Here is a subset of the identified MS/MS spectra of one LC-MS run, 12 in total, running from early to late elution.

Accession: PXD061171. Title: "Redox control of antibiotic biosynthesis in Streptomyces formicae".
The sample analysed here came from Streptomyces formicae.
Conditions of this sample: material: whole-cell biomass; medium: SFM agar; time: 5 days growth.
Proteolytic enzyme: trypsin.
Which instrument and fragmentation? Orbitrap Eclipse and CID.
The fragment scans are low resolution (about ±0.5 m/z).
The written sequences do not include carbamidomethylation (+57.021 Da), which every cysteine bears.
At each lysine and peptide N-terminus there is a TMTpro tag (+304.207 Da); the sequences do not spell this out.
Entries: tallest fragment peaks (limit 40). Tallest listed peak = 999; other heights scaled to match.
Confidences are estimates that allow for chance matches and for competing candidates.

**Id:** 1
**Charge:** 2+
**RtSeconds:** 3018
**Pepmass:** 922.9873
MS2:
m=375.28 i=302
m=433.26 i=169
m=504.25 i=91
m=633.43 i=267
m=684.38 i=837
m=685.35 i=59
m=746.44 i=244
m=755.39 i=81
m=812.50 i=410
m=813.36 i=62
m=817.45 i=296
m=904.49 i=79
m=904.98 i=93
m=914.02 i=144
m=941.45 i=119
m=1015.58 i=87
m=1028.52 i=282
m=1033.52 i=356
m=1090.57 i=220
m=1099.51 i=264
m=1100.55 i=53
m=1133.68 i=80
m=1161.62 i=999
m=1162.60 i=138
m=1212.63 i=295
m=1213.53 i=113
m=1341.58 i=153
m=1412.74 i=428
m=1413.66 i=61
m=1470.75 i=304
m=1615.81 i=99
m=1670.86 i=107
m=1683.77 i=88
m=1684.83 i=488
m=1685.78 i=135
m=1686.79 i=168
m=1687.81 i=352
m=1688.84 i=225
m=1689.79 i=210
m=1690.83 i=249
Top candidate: QAELASEGAPPDTVR, 99%
Error: +0.0 ppm; Order not fixed by the main ion series: P10-D12, T13-V14
Annotation: y_3 at 375.28, y_6 at 684.38, y_7 at 755.39, y_8 at 812.50, y_9 at 941.45, y_10 at 1028.52, y_11 at 1099.51, y_12 at 1212.63, y_13 at 1341.58, y_14 at 1412.74, b_1 at 433.26, b_2 at 504.25, b_3 at 633.43, b_4 at 746.44, b_5 at 817.45, b_6 at 904.49, b_7 at 1033.52, b_8 at 1090.57, b_9 at 1161.62, b_12 at 1470.75, b_14 at 1670.86, b_7-H2O at 1015.58, precursor-H2O^2 at 914.02, y_6 M+1 at 685.35, y_8 M+1 at 813.36, y_11 M+1 at 1100.55, b_9 M+1 at 1162.60, y_12 M+1 at 1213.53, y_14 M+1 at 1413.66

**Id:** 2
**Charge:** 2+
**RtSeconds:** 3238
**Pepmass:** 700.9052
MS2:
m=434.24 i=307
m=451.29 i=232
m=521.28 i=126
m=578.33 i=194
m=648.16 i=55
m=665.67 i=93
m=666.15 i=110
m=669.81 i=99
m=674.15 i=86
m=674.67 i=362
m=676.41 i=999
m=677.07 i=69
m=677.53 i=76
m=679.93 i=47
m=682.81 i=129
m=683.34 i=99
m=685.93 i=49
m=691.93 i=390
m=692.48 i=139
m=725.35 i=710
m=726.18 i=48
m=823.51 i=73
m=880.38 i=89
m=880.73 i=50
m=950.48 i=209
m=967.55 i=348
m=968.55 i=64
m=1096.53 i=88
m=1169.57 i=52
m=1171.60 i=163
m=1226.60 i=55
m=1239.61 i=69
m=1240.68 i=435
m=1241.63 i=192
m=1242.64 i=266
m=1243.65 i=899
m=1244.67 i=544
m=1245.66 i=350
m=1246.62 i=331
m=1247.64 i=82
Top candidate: ESGFPQK, 99%
Error: +0.1 ppm; Order not fixed by the main ion series: P5-Q6
Annotation: y_1 at 451.29, y_3 at 676.41, y_4 at 823.51, y_5 at 880.38, y_6 at 967.55, b_1 at 434.24, b_2 at 521.28, b_3 at 578.33, b_4 at 725.35, b_6 at 950.48, precursor-H2O^2 at 691.93, b_4 M+1 at 726.18, y_6 M+1 at 968.55

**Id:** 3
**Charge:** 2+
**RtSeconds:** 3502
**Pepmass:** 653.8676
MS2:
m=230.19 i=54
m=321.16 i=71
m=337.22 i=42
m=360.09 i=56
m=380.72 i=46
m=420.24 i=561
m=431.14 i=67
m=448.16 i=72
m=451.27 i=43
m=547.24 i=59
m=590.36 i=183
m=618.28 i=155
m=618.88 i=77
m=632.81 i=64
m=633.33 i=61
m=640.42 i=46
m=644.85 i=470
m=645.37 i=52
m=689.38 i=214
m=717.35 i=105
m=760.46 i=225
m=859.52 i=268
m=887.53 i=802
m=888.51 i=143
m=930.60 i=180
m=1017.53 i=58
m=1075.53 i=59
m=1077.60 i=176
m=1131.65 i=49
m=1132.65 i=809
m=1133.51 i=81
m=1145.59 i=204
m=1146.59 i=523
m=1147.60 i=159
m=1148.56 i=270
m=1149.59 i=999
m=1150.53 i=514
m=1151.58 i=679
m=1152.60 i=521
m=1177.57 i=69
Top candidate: DGLVAVASDR, 99%
Error: -0.5 ppm; Order not fixed by the main ion series: G2-L3
Annotation: y_4 at 448.16, y_5 at 547.24, y_6 at 618.28, y_7 at 717.35, y_9 at 887.53, b_1 at 420.24, b_3 at 590.36, b_4 at 689.38, b_5 at 760.46, b_6 at 859.52, b_7 at 930.60, b_8 at 1017.53, b_9 at 1132.65, y_3-NH3 at 360.09, y_4-NH3 at 431.14, precursor-H2O^2 at 644.85, y_9 M+1 at 888.51, b_9 M+1 at 1133.51

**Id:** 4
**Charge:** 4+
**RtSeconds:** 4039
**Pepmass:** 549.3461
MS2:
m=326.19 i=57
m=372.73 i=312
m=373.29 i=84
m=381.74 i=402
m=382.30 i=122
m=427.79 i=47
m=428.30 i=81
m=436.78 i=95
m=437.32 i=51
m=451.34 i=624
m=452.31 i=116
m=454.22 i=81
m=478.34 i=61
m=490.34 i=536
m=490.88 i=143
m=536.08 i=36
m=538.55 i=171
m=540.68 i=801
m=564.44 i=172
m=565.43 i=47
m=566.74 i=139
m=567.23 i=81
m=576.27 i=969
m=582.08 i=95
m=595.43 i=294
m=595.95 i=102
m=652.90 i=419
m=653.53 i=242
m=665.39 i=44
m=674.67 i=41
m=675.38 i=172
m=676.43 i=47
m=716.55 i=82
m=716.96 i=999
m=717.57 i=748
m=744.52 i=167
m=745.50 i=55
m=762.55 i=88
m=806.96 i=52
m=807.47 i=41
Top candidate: LEKPIDQPTLK, 99%
Error: -0.1 ppm; Order not fixed by the main ion series: L1-K3, P4-I5
Annotation: y_1 at 451.34, y_2 at 564.44, y_3 at 665.39, y_4 at 762.55, y_4^2 at 381.74, b_3^2 at 490.34, b_5^2 at 595.43, b_6^2 at 652.90, b_7^2 at 716.96, y_4-H2O at 744.52, y_1 M+1 at 452.31, y_2 M+1 at 565.43

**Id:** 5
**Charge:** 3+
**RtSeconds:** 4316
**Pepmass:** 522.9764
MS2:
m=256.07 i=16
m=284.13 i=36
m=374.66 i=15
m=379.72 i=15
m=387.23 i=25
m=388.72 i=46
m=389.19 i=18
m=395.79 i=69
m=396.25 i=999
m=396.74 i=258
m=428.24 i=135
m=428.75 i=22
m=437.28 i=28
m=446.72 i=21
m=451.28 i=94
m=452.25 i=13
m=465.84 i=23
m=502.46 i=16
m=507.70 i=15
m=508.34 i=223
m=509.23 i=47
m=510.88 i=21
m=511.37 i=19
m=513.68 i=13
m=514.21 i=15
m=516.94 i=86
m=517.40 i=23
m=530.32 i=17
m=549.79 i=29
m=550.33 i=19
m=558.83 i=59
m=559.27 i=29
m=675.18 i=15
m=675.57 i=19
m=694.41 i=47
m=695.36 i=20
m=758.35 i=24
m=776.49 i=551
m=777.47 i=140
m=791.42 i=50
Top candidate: AIDATPWGK, 99%
Error: +0.7 ppm; Order not fixed by the main ion series: A1-A4
Annotation: y_1 at 451.28, y_2 at 508.34, y_3 at 694.41, y_4 at 791.42, y_4^2 at 396.25, y_5^2 at 446.72, b_5 at 776.49, b_5^2 at 388.72, b_6^2 at 437.28, b_8^2 at 558.83, b_6-H2O^2 at 428.24, b_8-H2O^2 at 549.79, precursor-H2O^3 at 516.94, y_1 M+1 at 452.25, y_2 M+1 at 509.23, y_3 M+1 at 695.36, b_5 M+1 at 777.47

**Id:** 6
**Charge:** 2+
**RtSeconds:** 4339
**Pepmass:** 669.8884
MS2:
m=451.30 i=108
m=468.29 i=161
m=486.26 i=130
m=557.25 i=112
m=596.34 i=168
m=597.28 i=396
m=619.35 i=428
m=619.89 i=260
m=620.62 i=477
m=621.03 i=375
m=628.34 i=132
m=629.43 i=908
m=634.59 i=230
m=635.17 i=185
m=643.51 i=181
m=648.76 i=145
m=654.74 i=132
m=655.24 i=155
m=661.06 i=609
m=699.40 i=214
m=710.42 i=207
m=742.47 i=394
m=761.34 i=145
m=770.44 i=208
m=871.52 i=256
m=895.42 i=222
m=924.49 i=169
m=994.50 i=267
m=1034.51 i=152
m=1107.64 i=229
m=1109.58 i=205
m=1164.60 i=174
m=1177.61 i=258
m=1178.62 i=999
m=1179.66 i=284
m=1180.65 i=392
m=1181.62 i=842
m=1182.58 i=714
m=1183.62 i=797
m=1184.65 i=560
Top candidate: YELGQVLGR, 99%
Error: -0.4 ppm; Order not fixed by the main ion series: G4-Q5
Annotation: y_6 at 629.43, y_7 at 742.47, y_8 at 871.52, b_1 at 468.29, b_2 at 597.28, b_3 at 710.42, b_5 at 895.42, b_6 at 994.50, b_7 at 1107.64, b_8 at 1164.60, precursor-H2O^2 at 661.06

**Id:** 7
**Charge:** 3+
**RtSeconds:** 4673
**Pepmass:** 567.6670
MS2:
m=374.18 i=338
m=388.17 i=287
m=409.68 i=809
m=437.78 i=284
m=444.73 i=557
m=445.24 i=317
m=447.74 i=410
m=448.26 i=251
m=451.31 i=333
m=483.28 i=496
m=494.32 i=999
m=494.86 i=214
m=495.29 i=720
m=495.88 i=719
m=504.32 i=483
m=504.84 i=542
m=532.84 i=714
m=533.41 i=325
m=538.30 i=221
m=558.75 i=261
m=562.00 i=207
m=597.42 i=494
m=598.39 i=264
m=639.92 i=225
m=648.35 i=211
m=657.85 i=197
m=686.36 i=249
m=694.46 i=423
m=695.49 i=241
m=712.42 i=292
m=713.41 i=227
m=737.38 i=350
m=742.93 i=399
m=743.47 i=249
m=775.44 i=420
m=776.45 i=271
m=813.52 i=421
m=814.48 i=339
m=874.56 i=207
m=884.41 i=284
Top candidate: QVGGELTDPVLLR, 90%
Error: -0.1 ppm; Order not fixed by the main ion series: Q1-E5, P9-R13
Annotation: y_5 at 597.42, y_6 at 712.42, y_7 at 813.52, b_5 at 775.44, b_6^2 at 444.73, a_2 at 504.32, precursor-H2O^3 at 562.00, b_5 M+1 at 776.45

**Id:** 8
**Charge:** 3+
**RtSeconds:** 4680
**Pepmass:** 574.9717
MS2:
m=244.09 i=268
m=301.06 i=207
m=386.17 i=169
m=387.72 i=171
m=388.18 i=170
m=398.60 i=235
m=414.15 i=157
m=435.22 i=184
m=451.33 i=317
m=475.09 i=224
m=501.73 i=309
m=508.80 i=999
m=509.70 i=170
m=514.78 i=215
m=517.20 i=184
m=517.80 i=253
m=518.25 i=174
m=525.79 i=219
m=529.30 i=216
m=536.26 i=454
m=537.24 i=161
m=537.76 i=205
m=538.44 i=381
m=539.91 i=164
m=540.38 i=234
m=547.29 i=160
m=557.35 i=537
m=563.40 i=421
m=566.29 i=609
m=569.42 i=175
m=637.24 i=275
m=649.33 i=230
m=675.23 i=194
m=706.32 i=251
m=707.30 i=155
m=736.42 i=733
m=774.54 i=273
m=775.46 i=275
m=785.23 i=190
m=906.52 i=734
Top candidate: AADLVNEGLTEMR, 90%
Error: -0.6 ppm; Order not fixed by the main ion series: A1-L4, N6-E7, E11-R13
Annotation: y_3 at 435.22, y_4 at 536.26, y_5 at 649.33, y_6 at 706.32, y_8^2 at 475.09, b_4 at 675.23, b_5 at 774.54, b_8^2 at 537.76, y_4 M+1 at 537.24

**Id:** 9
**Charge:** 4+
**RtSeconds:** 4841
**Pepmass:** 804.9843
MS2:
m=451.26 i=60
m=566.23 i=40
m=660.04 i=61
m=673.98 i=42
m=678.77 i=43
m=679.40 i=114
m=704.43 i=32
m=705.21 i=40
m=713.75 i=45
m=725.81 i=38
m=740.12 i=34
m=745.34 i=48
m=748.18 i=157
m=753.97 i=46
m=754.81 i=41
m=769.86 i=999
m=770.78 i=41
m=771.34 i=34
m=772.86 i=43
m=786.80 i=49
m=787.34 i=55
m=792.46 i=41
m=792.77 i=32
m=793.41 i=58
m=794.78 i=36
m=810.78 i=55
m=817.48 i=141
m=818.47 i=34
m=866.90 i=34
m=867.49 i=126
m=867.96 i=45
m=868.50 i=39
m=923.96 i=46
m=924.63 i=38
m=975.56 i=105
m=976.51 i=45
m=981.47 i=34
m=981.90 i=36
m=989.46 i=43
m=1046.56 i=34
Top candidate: SNIVVPIVGGPSGSGLAKPEGLQK, 90%
Error: +0.5 ppm; Order not fixed by the main ion series: S1-V5, P6-K18, P19-Q23
Annotation: y_1 at 451.26, y_6 at 975.56, b_5 at 817.48, b_5 M+1 at 818.47, y_6 M+1 at 976.51

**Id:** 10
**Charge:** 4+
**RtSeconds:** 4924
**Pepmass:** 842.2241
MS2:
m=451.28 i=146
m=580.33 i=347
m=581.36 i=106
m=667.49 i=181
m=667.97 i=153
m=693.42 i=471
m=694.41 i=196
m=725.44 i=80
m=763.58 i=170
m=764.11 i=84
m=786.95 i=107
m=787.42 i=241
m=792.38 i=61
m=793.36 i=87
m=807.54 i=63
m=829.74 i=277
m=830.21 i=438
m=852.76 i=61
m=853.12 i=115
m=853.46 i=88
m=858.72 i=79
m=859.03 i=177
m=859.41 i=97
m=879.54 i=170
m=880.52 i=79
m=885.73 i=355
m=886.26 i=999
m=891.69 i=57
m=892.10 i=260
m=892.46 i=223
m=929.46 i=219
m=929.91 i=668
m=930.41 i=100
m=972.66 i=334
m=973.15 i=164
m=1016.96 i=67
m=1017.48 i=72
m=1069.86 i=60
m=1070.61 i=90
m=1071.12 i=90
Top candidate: LVTLIGKPGCHLCDDAQSVIEK, 90%
Error: +0.1 ppm; Order not fixed by the main ion series: L1-K7, P8-D15
Annotation: y_1 at 451.28, y_2 at 580.33, y_3 at 693.42, y_4 at 792.38, y_5 at 879.54, y_15^2 at 1017.48, b_7^2 at 667.49, b_15^3 at 763.58, b_16^3 at 787.42, b_17^3 at 830.21, b_18^3 at 859.03, b_19^3 at 892.10, b_20^3 at 929.91, b_21^3 at 972.66, y_2 M+1 at 581.36, y_3 M+1 at 694.41, y_5 M+1 at 880.52

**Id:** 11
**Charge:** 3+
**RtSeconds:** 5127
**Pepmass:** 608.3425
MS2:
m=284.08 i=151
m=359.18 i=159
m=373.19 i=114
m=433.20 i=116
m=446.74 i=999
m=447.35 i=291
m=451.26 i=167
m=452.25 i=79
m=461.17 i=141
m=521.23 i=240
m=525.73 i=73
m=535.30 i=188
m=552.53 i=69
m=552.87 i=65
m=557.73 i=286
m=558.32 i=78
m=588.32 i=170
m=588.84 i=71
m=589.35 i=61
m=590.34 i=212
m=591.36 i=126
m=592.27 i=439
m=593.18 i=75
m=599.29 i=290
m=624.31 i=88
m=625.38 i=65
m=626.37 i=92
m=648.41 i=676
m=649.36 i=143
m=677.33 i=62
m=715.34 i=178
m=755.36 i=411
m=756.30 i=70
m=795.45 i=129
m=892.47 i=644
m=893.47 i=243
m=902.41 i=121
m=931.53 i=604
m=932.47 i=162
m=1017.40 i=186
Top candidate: TELPWPGEALLHR, 90%
Error: -0.3 ppm; Order not fixed by the main ion series: T1-E2, G7-R13
Annotation: y_7 at 795.45, y_8 at 892.47, y_8^2 at 446.74, y_10^2 at 588.32, b_2 at 535.30, b_3 at 648.41, b_4^2 at 373.19, b_5 at 931.53, y_4-NH3 at 521.23, b_3 M+1 at 649.36, y_8 M+1 at 893.47, b_5 M+1 at 932.47

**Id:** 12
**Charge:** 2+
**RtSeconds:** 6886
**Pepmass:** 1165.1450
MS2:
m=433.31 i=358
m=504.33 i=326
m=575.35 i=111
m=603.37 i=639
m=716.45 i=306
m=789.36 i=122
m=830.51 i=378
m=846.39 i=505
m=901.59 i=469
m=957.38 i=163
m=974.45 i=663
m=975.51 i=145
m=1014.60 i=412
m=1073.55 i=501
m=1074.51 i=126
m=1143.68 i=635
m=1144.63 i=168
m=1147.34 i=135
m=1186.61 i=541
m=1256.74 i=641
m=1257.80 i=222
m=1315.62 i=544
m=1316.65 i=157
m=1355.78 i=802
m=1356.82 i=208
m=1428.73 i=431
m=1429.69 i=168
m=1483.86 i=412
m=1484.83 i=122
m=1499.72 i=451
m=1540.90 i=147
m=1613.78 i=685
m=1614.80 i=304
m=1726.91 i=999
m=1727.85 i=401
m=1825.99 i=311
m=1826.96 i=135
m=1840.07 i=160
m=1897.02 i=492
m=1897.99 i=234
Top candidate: QAVLNALELVQGWLADER, 99%
Error: -0.3 ppm; Order not fixed by the main ion series: W13-L14, A15-R18
Annotation: y_6 at 789.36, y_7 at 846.39, y_8 at 974.45, y_9 at 1073.55, y_10 at 1186.61, y_11 at 1315.62, y_12 at 1428.73, y_13 at 1499.72, y_14 at 1613.78, y_15 at 1726.91, y_16 at 1825.99, y_17 at 1897.02, b_1 at 433.31, b_2 at 504.33, b_4 at 716.45, b_5 at 830.51, b_6 at 901.59, b_7 at 1014.60, b_8 at 1143.68, b_9 at 1256.74, b_10 at 1355.78, b_11 at 1483.86, b_12 at 1540.90, b_14 at 1840.07, y_8-NH3 at 957.38, a_3 at 575.35, b_3 or y_5 at 603.37, y_8 M+1 at 975.51, y_9 M+1 at 1074.51, b_8 M+1 at 1144.63, b_9 M+1 at 1257.80, y_11 M+1 at 1316.65, b_10 M+1 at 1356.82, y_12 M+1 at 1429.69, b_11 M+1 at 1484.83, y_14 M+1 at 1614.80, y_15 M+1 at 1727.85, y_16 M+1 at 1826.96, y_17 M+1 at 1897.99